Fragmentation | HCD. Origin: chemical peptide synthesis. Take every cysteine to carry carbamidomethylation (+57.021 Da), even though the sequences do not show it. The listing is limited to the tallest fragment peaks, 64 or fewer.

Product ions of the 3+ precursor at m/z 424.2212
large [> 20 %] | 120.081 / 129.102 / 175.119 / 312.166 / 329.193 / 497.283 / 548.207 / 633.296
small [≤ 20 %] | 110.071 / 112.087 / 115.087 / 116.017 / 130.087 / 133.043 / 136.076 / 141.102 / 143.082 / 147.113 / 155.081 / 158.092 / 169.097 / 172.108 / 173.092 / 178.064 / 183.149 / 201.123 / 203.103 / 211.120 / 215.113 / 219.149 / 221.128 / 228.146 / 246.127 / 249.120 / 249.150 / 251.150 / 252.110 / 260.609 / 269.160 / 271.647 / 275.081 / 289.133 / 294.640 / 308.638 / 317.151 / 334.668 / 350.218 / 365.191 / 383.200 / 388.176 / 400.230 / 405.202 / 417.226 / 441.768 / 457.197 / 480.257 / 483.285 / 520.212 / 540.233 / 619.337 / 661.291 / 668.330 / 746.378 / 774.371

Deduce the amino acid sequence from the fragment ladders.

Precursor m/z 424.2212, charge 3+, neutral mass 1269.642 Da.

y series, read from the C-terminus, starting from water plus a proton (19.018):
y1 175.119: +156.101 = R
y3 329.193: +154.074 = a gap consistent with G + P
y4 400.230: +71.037 = A
y5 497.283: +97.053 = P
Taking the last y ion from MH+ leaves 773.37 = an open gap

b ions in order from the N-terminus, measured from a proton (1.007):
b2 228.146: +227.139 = a gap consistent with A + R, or L/I + N, or Q + V
b3 388.176: +160.030 = C(+57.02)
b4 548.207: +160.031 = C(+57.02)
b5 661.291: +113.084 = L/I
b6 774.371: +113.080 = L/I

Putting the steps together: {227.139}CCLLPA{154.074}R. This is not a full sequence. L is written for L/I.

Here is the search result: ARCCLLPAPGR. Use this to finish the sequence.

The gap of 227.139 is AR, calculated 227.138.
The gap of 154.074 is PG, calculated 154.074.
Whole peptide: calculated 1269.643 Da, measured 1269.642.

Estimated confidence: 0.99
Fragment matches: y5 at 497.283, a5 at 633.296, b4 at 548.207, y3 at 329.193, y3-17 at 312.166, y1 at 175.119, a4 at 520.212, b5 at 661.291, y4 at 400.230, int PA-28 at 141.102, int PA at 169.097, a6 at 746.378, b3 at 388.176, b2-17 at 211.120, immonium C(cam) at 133.043, y1-17 at 158.092, y4-17 at 383.200, int PG at 155.081, b2 at 228.146, y5-17 at 480.257, y2-17 at 215.113, immonium R-17 at 112.087, b6 at 774.371